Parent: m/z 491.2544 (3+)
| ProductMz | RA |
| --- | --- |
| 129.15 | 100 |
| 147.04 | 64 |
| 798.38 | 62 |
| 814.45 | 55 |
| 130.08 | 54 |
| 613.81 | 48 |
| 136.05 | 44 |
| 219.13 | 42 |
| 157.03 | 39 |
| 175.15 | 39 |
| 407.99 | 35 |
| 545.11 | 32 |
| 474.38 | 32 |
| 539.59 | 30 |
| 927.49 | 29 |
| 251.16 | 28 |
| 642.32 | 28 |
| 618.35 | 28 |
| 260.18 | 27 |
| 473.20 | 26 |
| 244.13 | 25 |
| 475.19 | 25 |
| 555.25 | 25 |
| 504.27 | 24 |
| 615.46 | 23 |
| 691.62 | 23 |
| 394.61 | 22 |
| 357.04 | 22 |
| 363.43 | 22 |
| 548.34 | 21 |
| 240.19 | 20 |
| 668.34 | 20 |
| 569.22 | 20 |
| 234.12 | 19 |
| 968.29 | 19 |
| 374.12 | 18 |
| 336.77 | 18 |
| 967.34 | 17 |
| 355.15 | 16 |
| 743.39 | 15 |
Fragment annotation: 129.15 [y1-18], 147.04 [y1], 260.18 [y2], 407.99 [y7^2+], 474.38 [b5], 545.11 [b6], 613.81 [y11^2+], 615.46 [y5], 642.32 [y12^2+], 743.39 [y6], 814.45 [y7], 927.49 [y8]
Top candidate: GMGNNALAQHAFIK
Probability correct: 0.99
PTMs: none
Elemental formula: C64H102N20O18S
Calculated mass: 1470.7402 Da
Cleavages seen: 9 of 13
Order taken from the database: G1-M2, H10-F12

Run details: The analysed material came from Xenopus laevis. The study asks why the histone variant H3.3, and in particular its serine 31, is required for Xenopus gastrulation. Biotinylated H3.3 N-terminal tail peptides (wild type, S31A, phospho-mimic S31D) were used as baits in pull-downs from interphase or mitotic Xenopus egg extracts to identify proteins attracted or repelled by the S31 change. Recorded for this sample: material: egg extract; extract: biotinylated H3.3 N-terminal tail peptide pull-down, streptavidin beads. For digestion, trypsin was used. Fragmentation by HCD; spectra measured on Orbitrap Fusion. Fragment tolerance: 0.5 m/z.